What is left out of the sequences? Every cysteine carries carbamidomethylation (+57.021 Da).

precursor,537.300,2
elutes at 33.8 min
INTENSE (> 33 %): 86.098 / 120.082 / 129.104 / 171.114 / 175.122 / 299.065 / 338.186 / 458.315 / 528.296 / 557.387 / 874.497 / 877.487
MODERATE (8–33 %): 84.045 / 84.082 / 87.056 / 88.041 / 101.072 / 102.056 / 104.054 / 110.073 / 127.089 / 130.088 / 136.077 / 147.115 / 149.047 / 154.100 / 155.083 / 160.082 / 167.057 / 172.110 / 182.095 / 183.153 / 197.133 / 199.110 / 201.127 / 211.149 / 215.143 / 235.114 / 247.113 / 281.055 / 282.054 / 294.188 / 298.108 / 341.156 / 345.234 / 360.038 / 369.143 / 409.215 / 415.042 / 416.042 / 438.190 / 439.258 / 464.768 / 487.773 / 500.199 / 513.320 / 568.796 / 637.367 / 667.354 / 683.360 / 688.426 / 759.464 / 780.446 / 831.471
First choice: QADAMVLVAR 99%
Formula: C45H80N14O14S; Theoretical neutral mass: 1072.5699 Da; Explained intensity: 35%; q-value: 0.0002; Peptide ends: one end was not made by the enzyme
Annotated peaks:
84.045  Q-NH3 immonium
86.098  L/I immonium
88.041  D immonium
101.072  a1
104.054  M immonium
172.110  a2
175.122  y1
182.095  b2-H2O
298.108  b3-NH3
345.234  y3
369.143  b4-NH3
458.315  y4
528.296  parent-H2O 2+
557.387  y5
688.426  y6
759.464  y7
874.497  y8

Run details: Derived from Homo sapiens. Sample details: strain: HK-2; material: cells; treatment: sodium oxalate. Digestion protease: trypsin. Acquisition: HCD on Q Exactive.